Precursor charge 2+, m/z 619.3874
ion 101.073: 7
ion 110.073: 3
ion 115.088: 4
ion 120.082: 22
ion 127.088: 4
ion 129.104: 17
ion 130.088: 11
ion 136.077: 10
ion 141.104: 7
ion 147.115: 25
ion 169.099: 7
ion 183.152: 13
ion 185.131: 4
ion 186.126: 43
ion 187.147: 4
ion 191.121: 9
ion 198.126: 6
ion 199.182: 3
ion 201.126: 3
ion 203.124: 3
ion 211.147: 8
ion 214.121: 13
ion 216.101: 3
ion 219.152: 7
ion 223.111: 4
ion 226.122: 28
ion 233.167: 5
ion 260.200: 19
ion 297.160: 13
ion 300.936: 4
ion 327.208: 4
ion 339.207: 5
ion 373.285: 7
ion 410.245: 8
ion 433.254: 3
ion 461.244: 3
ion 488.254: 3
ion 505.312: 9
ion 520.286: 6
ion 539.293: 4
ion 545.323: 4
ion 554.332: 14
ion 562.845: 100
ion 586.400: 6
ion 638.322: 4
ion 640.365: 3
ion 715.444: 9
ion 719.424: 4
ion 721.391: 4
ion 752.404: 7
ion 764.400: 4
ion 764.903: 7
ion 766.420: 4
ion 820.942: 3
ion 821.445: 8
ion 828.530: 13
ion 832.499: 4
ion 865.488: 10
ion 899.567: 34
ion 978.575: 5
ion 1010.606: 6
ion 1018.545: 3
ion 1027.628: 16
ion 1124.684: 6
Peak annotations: 147.12 y(1), 260.20 y(2), 373.29 y(3), 586.40 y(5), 715.44 y(6), 828.53 y(7), 899.57 y(8), 1027.63 y(9), 1124.68 y(10), 562.85 y(10) 2+, 211.15 b(2), 339.21 b(3), 410.25 b(4), 766.42 b(7), 865.49 b(8), 978.58 b(9), 129.10 y(1)-H2O, 130.09 y(1)-NH3, 1010.61 y(9)-NH3, 554.33 y(10)-NH3 2+, 183.15 a(2), 185.13 internal AL, 186.13 internal NV-CO, 198.13 internal PQ-CO, 214.12 internal NV, 226.12 internal PQ, 297.16 internal PQA, 327.21 internal NVI, 539.29 internal PQALE, 101.07 immonium Q
Proposed sequence: IPQALENVILK, probability 0.99
Modified residues: none | Elemental formula: C57H100N14O16 | Precursor mass error: +13.0 ppm | Share of listed intensity explained: 72% | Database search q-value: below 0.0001 | Precursor neutral mass: 1236.760 Da | Residues whose order the peaks leave open: none

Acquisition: Experimental condition: material: bacterial cells; medium: meat simulation medium; time: exponential growth phase. The sample was digested using trypsin. Spectra were acquired by HCD fragmentation; the instrument was Q Exactive HF-X.